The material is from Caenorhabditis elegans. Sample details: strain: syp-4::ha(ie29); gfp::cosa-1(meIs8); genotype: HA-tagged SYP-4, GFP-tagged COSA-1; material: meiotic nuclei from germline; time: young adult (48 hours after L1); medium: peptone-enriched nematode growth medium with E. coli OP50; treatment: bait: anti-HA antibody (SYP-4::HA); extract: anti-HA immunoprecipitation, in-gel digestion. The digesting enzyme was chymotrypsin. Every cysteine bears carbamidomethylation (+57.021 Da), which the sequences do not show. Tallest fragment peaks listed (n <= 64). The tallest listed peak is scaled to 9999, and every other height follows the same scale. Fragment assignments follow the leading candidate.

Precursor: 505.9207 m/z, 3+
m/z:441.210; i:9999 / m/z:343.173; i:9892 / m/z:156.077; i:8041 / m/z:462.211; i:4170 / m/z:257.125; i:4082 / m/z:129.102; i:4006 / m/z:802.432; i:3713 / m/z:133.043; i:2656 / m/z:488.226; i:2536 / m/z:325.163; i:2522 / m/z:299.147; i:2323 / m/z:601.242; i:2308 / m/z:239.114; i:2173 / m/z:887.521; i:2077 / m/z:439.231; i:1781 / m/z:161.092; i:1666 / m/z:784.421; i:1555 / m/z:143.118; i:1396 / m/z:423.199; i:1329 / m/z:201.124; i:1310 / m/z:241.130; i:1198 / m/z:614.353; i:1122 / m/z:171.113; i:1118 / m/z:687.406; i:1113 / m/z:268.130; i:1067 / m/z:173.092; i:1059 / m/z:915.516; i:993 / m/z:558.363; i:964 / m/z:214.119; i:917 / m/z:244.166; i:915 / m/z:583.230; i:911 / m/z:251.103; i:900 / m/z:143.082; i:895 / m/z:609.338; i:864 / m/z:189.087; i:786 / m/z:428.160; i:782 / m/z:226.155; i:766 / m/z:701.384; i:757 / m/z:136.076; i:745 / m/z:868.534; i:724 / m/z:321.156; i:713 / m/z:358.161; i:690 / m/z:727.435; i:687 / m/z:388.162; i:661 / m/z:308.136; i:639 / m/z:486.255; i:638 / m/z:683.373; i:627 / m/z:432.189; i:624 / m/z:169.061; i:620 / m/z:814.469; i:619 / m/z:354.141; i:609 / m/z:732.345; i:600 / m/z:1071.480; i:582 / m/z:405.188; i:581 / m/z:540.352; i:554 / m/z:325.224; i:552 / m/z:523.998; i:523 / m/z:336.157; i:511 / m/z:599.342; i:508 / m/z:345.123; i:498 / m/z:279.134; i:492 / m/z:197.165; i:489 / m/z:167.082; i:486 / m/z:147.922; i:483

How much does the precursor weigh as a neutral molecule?
1514.740 Da, which is the difference m/z − 1.00728 multiplied by 3.

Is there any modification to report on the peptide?
Nope.

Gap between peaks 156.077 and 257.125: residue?
A difference of 101.048 is observed; it matches threonine (T), residue mass 101.048.

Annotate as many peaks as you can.
C(cam) immonium at 133.043, y1+ at 156.077, a2+ at 161.092, b2+ at 189.087, y2-H2O+ at 239.114, y2+ at 257.125, int CPS at 345.123, int LED at 358.161, y4-H2O+ at 423.199, y4+ at 441.210, int KLED at 486.255, b5-H2O+ at 540.352, b5+ at 558.363, y5-H2O+ at 583.230, y5+ at 601.242, b6+ at 687.406, b7-H2O+ at 784.421, b7+ at 802.432, a8+ at 887.521, b8+ at 915.516, y9+ at 1071.480

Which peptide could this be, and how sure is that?
#1 TSKKLEDICPSTH | 99%

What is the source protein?
Eukaryotic translation initiation factor 5A-2 (iff-2, Q20751), residues 69 to 81.

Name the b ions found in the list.
b2, b5, b6, b7 and b8.